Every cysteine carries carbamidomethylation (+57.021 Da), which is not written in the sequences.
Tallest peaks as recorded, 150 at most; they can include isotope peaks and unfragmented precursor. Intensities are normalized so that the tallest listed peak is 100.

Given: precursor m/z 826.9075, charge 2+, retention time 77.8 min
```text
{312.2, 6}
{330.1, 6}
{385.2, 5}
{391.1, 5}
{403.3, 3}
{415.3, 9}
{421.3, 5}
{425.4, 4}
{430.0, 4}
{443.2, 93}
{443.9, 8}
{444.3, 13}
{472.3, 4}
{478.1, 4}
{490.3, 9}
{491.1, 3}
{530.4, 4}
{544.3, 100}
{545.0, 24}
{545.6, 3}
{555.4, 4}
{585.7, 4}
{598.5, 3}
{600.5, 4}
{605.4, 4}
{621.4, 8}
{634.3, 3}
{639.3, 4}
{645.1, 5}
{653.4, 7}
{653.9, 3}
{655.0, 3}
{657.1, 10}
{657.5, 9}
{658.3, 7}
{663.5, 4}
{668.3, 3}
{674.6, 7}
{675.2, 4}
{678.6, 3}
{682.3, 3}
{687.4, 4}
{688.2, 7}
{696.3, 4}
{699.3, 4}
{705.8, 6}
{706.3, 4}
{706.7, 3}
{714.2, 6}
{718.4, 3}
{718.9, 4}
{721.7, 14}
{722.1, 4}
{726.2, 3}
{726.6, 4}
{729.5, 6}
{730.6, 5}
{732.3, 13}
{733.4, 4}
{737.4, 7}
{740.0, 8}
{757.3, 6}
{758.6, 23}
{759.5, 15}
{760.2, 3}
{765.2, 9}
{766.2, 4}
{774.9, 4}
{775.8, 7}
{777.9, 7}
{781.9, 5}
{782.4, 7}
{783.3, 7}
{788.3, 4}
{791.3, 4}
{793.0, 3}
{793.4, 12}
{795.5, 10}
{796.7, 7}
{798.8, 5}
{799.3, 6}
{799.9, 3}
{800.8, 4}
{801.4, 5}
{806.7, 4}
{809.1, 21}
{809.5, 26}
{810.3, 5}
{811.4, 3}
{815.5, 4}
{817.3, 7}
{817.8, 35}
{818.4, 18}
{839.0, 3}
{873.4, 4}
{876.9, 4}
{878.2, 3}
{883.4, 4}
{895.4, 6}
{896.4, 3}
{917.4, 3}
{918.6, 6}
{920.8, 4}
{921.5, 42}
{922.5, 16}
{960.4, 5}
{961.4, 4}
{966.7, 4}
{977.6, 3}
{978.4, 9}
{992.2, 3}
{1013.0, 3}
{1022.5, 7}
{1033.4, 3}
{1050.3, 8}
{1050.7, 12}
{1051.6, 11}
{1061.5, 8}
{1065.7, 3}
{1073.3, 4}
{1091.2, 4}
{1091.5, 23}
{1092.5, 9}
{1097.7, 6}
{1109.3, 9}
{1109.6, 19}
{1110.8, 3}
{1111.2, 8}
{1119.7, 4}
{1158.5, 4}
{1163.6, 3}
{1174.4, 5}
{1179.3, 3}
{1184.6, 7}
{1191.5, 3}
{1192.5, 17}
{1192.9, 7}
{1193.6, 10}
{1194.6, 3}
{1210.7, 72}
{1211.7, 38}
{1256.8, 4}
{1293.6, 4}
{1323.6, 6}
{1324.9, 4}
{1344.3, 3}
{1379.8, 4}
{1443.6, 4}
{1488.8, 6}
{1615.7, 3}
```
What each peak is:
312.2 b3-H2O
330.1 b3
415.3 a4
443.2 y5 or b4
544.3 y6
657.5 y7
732.3 b6
733.4 b6 iso1
758.6 y8
817.8 precursor-H2O++
895.4 b7
896.4 b7 iso1
921.5 y9
922.5 y9 iso1
978.4 b8-H2O
1050.7 y10
1091.5 b9-H2O
1092.5 b9-H2O iso1
1109.6 b9
1192.5 b10-H2O or y11-H2O
1210.7 y11
1211.7 y11 iso1
1323.6 y12
1488.8 b14-H2O
Leading candidate: LSEICEYTLTPAGAK (confidence 99%)
Modifications: only the fixed ones
Theoretical neutral mass: 1651.8127 Da
Precursor mass error: -7.4 ppm
Cleavages seen: 7 of 14
Neutral mass: 1651.800 Da

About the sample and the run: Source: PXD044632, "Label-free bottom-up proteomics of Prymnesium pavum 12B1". Sample species: Prymnesium parvum. Experimental condition: strain: 12B1; material: lyophilized cell pellet; extract: tryptic peptides (urea/SDS lysate). The peptides result from digestion with trypsin. Instrument used: Orbitrap Fusion. Fragmentation used: CID. MS2 resolution: low (0.5 m/z tolerance).